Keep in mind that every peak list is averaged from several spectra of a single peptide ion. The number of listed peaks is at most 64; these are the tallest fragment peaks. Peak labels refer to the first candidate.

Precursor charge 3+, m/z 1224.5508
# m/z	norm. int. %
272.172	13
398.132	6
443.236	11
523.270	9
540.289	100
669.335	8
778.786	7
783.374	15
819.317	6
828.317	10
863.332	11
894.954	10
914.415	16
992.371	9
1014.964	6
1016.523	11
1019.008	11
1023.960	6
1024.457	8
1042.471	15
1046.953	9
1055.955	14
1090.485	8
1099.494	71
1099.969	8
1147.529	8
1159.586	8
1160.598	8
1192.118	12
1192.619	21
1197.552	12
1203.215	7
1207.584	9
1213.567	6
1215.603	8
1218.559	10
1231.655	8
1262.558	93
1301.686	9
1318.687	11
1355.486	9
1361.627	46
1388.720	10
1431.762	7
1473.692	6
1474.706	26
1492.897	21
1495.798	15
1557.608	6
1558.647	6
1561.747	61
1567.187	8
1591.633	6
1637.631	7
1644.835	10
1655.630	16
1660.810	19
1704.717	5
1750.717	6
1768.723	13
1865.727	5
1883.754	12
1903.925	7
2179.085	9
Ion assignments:
b4-H2O: 398.132
y4: 443.236
y5: 540.289
y6: 669.335
b13(2+): 778.786
y7: 783.374
b14-H2O(2+): 819.317
b14(2+): 828.317
b7: 863.332
y16(2+): 894.954
y8: 914.415
b8: 992.371
y9-H2O: 1024.457
y9: 1042.471
b18-H2O(2+): 1046.953
b18(2+): 1055.955
y10: 1099.494
precursor-CH4SO(3+): 1203.215
y22-H2O(2+): 1207.584
y11: 1262.558
b11: 1355.486
y12: 1361.627
y26(2+): 1473.692
y13: 1474.706
y14: 1561.747
b14-CH4SO: 1591.633
b14-H2O: 1637.631
b14: 1655.630
y15: 1660.810
b15-CH4SO: 1704.717
b15: 1768.723
b16-H2O: 1865.727
b16: 1883.754
y17: 1903.925
Assignment: EGNDFYHEM[+15.9949]TDSNVIDKVSLVYGQMNEPPGNR (confidence 99%)
Mods: oxidation on M9 | Share of listed intensity explained: 70% | Source protein: ATP synthase subunit beta (atpD, P0ABB4) | Organism: Escherichia coli

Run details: Taxonomy: Escherichia coli. Ions fragmented via HCD.